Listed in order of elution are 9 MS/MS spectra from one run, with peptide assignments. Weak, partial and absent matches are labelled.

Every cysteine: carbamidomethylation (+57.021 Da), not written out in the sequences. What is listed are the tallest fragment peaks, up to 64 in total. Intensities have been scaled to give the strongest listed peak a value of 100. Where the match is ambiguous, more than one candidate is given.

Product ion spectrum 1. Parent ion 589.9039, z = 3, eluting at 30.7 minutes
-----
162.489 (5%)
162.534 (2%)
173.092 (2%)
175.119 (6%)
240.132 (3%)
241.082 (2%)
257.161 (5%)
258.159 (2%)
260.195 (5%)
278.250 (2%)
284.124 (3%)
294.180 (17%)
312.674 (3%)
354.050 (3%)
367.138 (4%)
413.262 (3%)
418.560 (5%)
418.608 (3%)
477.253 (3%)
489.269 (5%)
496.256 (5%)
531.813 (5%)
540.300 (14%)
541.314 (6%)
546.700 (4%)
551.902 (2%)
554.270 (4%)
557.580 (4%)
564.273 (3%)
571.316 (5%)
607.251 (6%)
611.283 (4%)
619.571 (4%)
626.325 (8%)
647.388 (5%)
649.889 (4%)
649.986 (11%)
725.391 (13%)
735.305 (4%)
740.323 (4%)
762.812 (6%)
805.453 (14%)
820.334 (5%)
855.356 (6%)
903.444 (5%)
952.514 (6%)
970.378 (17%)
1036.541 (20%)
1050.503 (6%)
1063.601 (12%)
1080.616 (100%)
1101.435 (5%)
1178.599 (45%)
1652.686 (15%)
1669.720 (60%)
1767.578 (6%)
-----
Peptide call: KQS(+79.97)KDMDDEDMAFK
Estimated probability: 0.90
Modifications: phosphorylation on S3
Calculated mass: 1766.6893 Da
Intensity explained: 13%
Cleavages seen: 8 of 13
Protein: Translation machinery-associated protein 7-like (LOC113080546, A0A6P6NH90)
Ions assigned: 970.378 = y8, 294.180 = y2, 855.356 = y7, 257.161 = b2, 1101.435 = y9, 496.256 = y4, 611.283 = y5, 740.323 = y6, 240.132 = b2-17

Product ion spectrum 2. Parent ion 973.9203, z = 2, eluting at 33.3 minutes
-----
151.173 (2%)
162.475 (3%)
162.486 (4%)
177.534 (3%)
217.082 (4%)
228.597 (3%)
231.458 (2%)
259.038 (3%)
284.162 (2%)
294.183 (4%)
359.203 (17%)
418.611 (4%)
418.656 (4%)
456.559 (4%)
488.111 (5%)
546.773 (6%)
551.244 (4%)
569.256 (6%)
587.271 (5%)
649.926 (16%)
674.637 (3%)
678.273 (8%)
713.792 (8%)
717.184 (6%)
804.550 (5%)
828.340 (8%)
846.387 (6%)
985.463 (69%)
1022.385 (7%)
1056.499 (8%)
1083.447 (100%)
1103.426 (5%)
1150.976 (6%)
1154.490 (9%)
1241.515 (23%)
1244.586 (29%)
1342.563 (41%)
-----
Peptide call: TSSESITSAPASSASGS(+79.97)PSR
Estimated probability: 0.60
Alternative assignments: TSSESITSAPASSAS(+79.97)GSPSR [0.10]; TSSESITSAPASS(+79.97)ASGSPSR [0.10]; TSSESITSAPAS(+79.97)SASGSPSR [0.05]
Ions assigned under the best match: 1083.447 = y11, 985.463 = y11-98, 1342.563 = y14, 1244.586 = y14-98, 1241.515 = y13, 359.203 = y3, 1154.490 = y12, 1056.499 = y12-98, 846.387 = b9-18, 587.271 = b6-18, 217.082 = int(SE)

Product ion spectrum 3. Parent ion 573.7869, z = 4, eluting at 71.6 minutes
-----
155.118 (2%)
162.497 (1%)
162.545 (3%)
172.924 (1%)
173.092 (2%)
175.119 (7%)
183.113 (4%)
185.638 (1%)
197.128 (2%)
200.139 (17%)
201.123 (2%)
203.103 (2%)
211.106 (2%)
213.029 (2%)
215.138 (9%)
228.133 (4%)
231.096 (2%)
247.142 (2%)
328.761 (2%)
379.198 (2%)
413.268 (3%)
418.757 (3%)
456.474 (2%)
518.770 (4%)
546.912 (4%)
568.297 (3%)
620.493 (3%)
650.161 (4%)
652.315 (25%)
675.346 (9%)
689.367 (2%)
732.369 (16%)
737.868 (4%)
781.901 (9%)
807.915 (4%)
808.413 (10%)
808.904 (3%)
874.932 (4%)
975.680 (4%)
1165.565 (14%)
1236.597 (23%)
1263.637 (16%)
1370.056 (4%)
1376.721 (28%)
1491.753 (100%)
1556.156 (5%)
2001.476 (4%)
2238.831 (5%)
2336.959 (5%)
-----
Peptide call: EIATEADVNLAELRDPQHDR
Estimated probability: 0.90
Modifications: none
Calculated mass: 2291.1142 Da
Intensity explained: 31%
Cleavages seen: 9 of 19
Protein: Cytochrome b-c1 complex subunit Rieske, mitochondrial (LOC113106206, A0A6P6PQ30)
Ions assigned: 652.315 = y5, 1236.597 = y10, 732.369 = y12(2+), 1165.565 = y9, 675.346 = y11(2+), 215.138 = a2, 781.901 = y13(2+), 175.119 = y1, 874.932 = y15(2+), 518.770 = y8(2+)

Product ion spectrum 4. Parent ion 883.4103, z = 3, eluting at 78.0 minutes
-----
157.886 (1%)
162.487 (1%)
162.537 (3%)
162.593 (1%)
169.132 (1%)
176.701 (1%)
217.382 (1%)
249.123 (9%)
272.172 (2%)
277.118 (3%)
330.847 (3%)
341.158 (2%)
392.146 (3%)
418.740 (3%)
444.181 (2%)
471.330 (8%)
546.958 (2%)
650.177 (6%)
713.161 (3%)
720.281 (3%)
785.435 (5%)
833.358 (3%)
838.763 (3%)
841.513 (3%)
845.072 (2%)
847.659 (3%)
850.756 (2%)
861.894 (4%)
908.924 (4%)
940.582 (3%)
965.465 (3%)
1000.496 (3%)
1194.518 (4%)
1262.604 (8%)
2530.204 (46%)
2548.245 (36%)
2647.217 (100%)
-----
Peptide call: FEDEGAAIEDEDEEEVEIQPVKK
Estimated probability: 0.90
Modifications: none
Calculated mass: 2647.2025 Da
Intensity explained: 13%
Cleavages seen: 8 of 22
Ions assigned: 249.123 = a2, 471.330 = y4, 392.146 = b3, 277.118 = b2, 1000.496 = y17(2+), 940.582 = y8, 841.513 = y7, 833.358 = b8, 720.281 = b7

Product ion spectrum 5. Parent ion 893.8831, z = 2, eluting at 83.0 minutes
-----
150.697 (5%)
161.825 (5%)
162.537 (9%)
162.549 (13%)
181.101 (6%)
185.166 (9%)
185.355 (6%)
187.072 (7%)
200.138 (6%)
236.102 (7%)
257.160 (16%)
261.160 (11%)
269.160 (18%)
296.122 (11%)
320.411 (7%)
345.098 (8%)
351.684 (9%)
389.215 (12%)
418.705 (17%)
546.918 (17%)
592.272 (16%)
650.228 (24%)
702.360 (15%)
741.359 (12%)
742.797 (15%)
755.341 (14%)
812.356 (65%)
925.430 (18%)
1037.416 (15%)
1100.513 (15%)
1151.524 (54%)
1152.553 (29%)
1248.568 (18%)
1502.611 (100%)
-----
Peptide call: GGGLPSS(+79.97)PELGYGTGSDR
Estimated probability: 0.75
Alternative assignments: GGGLPS(+79.97)SPELGYGTGSDR [0.10]
Protein: Protein bassoon isoform X1 (LOC113107796, A0A6P6PZR4)
Ions assigned under the best match: 1502.611 = y14, 812.356 = y8, 1151.524 = y11, 925.430 = y9, 592.272 = y6, 742.797 = y14-18(2+), 755.341 = y7

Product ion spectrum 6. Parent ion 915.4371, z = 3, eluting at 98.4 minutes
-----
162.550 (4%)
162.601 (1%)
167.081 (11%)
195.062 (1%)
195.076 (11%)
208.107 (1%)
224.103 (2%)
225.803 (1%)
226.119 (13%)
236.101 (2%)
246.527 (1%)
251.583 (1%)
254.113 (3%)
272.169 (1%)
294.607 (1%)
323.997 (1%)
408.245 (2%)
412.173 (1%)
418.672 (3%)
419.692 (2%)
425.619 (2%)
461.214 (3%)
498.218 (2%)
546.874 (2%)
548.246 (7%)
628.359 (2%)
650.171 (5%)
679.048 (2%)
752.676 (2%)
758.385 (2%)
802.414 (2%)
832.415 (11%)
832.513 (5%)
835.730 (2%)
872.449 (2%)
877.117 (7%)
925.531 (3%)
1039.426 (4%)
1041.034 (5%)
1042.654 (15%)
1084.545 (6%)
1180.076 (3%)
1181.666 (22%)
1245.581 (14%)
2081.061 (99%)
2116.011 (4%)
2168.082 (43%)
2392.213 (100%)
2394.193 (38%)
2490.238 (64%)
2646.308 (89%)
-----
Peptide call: SS(+79.97)PPQSPPNEVEEEDPLPPIRPPR
Estimated probability: 0.65
Alternative assignments: S(+79.97)SPPQSPPNEVEEEDPLPPIRPPR [0.25]
Protein: Cdc42 effector protein 4-like (LOC113111671, A0A6P6QFT3)
Ions assigned under the best match: 2081.061 = y18, 2490.238 = y22, 2168.082 = y19, 1042.654 = y9, 1084.545 = y19(2+), 1041.034 = y18(2+), 832.513 = y7, 254.113 = b3-98, 408.245 = y7-17(2+), 272.169 = y2

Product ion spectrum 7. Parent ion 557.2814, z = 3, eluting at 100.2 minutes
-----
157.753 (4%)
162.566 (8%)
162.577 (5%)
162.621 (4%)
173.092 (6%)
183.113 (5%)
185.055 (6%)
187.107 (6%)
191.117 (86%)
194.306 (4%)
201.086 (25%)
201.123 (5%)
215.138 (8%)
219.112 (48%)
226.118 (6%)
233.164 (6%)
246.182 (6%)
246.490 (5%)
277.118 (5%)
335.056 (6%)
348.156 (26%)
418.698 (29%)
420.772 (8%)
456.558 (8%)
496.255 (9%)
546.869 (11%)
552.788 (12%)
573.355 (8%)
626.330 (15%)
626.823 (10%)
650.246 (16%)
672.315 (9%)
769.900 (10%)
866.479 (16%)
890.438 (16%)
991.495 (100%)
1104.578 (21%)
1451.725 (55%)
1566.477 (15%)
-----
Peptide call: AFAEFLTDEIKEEK
Estimated probability: 0.90
Modifications: none
Calculated mass: 1668.8247 Da
Intensity explained: 66%
Cleavages seen: 5 of 13
Ions assigned: 991.495 = y8, 191.117 = a2, 1451.725 = y12, 219.112 = b2, 348.156 = int(FAE), 201.086 = int(AE), 1104.578 = y9, 890.438 = y7, 626.330 = y10(2+), 552.788 = y9(2+), 496.255 = y8(2+), 215.138 = int(LT), 173.092 = int(AE-28), 277.118 = int(EF)

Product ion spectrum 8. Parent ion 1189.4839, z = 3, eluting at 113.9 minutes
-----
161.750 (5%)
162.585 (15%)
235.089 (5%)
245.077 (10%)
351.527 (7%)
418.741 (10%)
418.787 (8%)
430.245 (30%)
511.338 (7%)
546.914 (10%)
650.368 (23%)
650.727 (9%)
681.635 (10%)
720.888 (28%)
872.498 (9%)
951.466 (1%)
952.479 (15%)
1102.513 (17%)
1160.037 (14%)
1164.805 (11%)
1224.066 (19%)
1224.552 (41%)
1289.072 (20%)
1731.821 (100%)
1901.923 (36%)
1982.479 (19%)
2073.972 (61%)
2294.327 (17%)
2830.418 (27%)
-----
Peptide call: FS(+79.97)DEDESTEEDEGDAVCMGGAGSRPLSVEPWK
Estimated probability: 0.25
Alternative assignments: FSDEDES(+79.97)TEEDEGDAVCMGGAGSRPLSVEPWK [0.25]; FSDEDEST(+79.97)EEDEGDAVCMGGAGSRPLSVEPWK [0.10]; anything else [0.40]
Ions assigned under the best match: 1731.821 = y16, 2073.972 = y20, 1901.923 = y18, 430.245 = y3, 245.077 = int(DE), 951.466 = y18(2+)

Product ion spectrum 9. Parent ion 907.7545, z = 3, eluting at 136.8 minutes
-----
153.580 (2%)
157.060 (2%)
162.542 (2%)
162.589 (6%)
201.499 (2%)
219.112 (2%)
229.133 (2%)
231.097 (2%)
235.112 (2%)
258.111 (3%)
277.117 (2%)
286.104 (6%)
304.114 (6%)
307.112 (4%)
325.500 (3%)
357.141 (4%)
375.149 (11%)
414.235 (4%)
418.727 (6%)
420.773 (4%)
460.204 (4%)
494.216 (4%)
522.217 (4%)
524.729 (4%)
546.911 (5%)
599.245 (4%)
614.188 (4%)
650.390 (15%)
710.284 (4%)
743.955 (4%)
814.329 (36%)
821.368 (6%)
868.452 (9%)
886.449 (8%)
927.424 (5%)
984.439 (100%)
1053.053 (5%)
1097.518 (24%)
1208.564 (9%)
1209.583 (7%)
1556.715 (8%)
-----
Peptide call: SSEAFADISSAVTTEQIGLSQSS(+79.97)PTK
Estimated probability: 0.70
Alternative assignments: SSEAFADISSAVTTEQIGLSQSSPT(+79.97)K [0.10]; SSEAFADISSAVTTEQIGLSQS(+79.97)SPTK [0.10]
Protein: Protein AHNAK2 (LOC113057207, A0A6P6L6M2)
Ions assigned under the best match: 984.439 = y9, 814.329 = y7, 1097.518 = y10, 375.149 = b4, 1208.564 = y11-17, 1556.715 = y14, 886.449 = y9-98, 1209.583 = y23(2+), 821.368 = b8, 286.104 = b3-18, 304.114 = b3, 927.424 = y8, 460.204 = int(TTEQ), 710.284 = y6-17, 522.217 = b5, 357.141 = b4-18, 414.235 = y4-98, 599.245 = y5, 219.112 = int(AF), 231.097 = int(TE), 157.060 = b2-18

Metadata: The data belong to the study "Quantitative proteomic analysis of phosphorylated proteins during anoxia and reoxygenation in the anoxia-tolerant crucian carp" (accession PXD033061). Source organism: Carassius carassius. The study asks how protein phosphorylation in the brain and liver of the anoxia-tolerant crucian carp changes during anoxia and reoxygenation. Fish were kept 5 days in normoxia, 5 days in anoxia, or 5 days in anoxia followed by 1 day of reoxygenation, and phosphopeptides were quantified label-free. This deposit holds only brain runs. Sample conditions: material: brain; extract: phosphopeptides (TiO2 enrichment). Digestion: trypsin. What were the spectra measured on? Q Exactive.